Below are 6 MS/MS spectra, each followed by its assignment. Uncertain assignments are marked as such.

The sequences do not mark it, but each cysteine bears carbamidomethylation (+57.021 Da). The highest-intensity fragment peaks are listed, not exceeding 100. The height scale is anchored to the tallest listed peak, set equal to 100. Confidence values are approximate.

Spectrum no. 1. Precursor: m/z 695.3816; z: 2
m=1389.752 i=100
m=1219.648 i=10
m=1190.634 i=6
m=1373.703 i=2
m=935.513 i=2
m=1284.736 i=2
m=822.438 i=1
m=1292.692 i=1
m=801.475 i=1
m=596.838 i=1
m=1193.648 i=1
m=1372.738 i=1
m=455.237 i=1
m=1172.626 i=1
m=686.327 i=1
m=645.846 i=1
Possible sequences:
* VAHFLEK[hydroxyisobutyryl]QGFK: 30%
* VAHFLEKQGFK[hydroxyisobutyryl]: 10%
Peak assignments, taking the likeliest candidate:
455.237: b4
645.846: y10++
822.438: y6
935.513: y7
1219.648: y9
1389.752: precursor

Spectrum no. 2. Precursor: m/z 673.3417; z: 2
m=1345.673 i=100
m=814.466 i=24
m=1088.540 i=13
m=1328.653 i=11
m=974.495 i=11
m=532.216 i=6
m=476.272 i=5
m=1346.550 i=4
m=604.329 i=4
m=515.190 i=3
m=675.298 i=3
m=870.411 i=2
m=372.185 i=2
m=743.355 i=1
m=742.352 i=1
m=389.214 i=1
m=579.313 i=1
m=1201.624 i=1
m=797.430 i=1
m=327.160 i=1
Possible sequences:
* SGINCPIQK[hydroxyisobutyryl]DK: 90%
Mods: hydroxyisobutyrylation on K9; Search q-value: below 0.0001
Peak assignments:
372.185: b4
476.272: y3
515.190: b5-NH3
532.216: b5
604.329: y4
742.352: b7
797.430: y6-NH3
814.466: y6
870.411: b8
974.495: y7
1088.540: y8
1201.624: y9
1345.673: precursor

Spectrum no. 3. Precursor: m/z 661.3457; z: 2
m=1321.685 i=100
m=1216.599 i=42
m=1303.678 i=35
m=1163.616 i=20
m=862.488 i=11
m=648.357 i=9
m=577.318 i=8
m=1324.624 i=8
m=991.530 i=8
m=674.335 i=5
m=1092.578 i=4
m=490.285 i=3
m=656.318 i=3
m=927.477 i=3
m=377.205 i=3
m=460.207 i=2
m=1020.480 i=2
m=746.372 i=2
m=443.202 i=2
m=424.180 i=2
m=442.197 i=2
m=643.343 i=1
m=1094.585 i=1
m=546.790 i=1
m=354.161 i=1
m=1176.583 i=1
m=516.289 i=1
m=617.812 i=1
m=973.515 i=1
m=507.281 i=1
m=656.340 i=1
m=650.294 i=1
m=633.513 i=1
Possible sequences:
* GTATEK[hydroxyisobutyryl]ASLTEK: 90%
Mods: hydroxyisobutyrylation on K6; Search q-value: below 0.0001
Peak assignments:
377.205: y3
442.197: b5-H2O
460.207: b5
490.285: y4
546.790: y9++
577.318: y5
648.357: y6
674.335: b6
862.488: y7
927.477: b9-H2O
973.515: y8-H2O
991.530: y8
1092.578: y9
1163.616: y10
1321.685: precursor

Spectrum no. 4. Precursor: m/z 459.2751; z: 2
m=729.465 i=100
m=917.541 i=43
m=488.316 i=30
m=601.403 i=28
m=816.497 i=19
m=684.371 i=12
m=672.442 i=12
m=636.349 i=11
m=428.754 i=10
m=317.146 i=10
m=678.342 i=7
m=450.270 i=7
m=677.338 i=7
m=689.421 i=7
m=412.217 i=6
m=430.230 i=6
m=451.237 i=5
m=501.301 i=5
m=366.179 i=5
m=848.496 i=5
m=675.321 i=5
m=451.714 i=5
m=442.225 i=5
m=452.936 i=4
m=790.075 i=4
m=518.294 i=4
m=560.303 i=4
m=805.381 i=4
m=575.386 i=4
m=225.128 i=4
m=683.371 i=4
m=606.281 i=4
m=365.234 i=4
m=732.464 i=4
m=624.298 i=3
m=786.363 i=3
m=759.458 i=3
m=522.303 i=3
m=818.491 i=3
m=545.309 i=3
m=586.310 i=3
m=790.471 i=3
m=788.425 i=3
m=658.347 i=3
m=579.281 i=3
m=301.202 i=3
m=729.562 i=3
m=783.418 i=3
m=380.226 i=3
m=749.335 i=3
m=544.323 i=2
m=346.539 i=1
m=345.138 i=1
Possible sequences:
* TSGALVK[hydroxyisobutyryl]R: 85%
Mods: hydroxyisobutyrylation on K7; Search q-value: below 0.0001
Peak assignments:
301.202: y4++
317.146: b4
365.234: y6++
412.217: b5-H2O
430.230: b5
450.270: precursor-H2O++
488.316: y3
601.403: y4
672.442: y5
729.465: y6
816.497: y7
917.541: precursor

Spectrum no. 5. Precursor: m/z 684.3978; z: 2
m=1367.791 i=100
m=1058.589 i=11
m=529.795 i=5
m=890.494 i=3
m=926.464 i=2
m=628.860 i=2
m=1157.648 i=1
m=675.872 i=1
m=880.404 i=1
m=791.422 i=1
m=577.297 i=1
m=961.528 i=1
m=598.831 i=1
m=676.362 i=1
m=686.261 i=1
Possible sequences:
* LPVPAVK[hydroxyisobutyryl]DTVSR: 90%
Mods: hydroxyisobutyrylation on K7; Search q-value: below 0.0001
Peak assignments:
529.795: y9++
577.297: y5
791.422: y6
890.494: y7
961.528: y8
1058.589: y9
1157.648: y10
1367.791: precursor

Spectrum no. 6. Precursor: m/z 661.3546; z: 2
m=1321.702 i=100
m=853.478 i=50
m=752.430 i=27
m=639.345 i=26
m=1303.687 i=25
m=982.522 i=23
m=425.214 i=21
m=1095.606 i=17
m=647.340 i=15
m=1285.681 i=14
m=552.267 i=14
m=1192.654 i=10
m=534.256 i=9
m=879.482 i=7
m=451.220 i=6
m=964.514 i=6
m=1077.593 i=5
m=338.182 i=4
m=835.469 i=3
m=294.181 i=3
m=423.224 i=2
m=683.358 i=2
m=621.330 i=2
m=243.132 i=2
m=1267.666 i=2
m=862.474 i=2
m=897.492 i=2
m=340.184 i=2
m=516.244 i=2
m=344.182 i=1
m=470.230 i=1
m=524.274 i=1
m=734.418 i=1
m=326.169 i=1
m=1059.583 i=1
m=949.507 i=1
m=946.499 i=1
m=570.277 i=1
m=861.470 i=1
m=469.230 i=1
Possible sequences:
* EPLETLK[hydroxyisobutyryl]SYR: 90%
Mods: hydroxyisobutyrylation on K7; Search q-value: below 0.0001
Peak assignments:
243.132: internal-LE
326.169: internal-LET-H2O
338.182: y2
340.184: b3
344.182: internal-LET
425.214: y3
451.220: b4-H2O
469.230: b4
552.267: b5-H2O
570.277: b5
621.330: y4-H2O
639.345: y4
683.358: b6
734.418: y5-H2O
752.430: y5
835.469: y6-H2O
853.478: y6
879.482: b7-H2O
897.492: b7
964.514: y7-H2O
982.522: y7
1077.593: y8-H2O
1095.606: y8
1192.654: y9
1321.702: precursor

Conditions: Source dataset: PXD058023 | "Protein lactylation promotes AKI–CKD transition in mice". Derived from Mus musculus. The study asks whether protein lactylation drives the transition from acute kidney injury to chronic kidney disease in mice. Severe and moderate ischemic AKI models (35 or 25 min bilateral renal ischemia) were compared, and the lactylome of kidney tissue was profiled over time after injury. Protease for the digest: trypsin. The measurements were made on timsTOF Pro. Note that fragments of known charge are reported as if singly charged.